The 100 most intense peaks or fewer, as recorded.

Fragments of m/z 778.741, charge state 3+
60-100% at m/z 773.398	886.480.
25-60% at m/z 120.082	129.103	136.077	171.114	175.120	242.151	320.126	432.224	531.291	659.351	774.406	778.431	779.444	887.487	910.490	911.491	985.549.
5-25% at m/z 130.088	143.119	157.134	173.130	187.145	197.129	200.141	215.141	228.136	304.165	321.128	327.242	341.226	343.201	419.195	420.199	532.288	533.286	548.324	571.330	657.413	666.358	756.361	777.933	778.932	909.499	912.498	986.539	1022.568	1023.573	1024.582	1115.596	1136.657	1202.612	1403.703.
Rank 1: GLAITFVASASDSEVLNQVQER (prob. 0.99)
Formula: C100H164N28O36; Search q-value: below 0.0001; Measured neutral mass: 2333.201 Da
Fragment assignments:
- y6, 773.398
- y7, 886.480
- b3, 242.151
- imm F, 120.082
- y4, 531.291
- y3, 432.224
- y1, 175.120
- y6 M+1, 774.406
- b2, 171.114
- y7 M+1, 887.487
- y8, 985.549
- y5, 659.351
- a2, 143.119
- y2, 304.165
- internal-IT-H2O, 197.129
- y12, 1403.703
- b13-H2O, 1202.612
- y6-NH3, 756.361
- internal-LN-CO, 200.141
- internal-IT-CO, 187.145
- internal-IT, 215.141
- internal-LN, 228.136

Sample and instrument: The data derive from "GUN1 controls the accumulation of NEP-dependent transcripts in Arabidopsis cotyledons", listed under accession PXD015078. The sample derives from Arabidopsis thaliana. The sample: strain: Col-0; genotype: wild type; material: seedlings (cotyledons); treatment: lincomycin; time: 6 days after sowing; extract: soluble protein fraction. Digestion: trypsin. Source instrument: Q Exactive.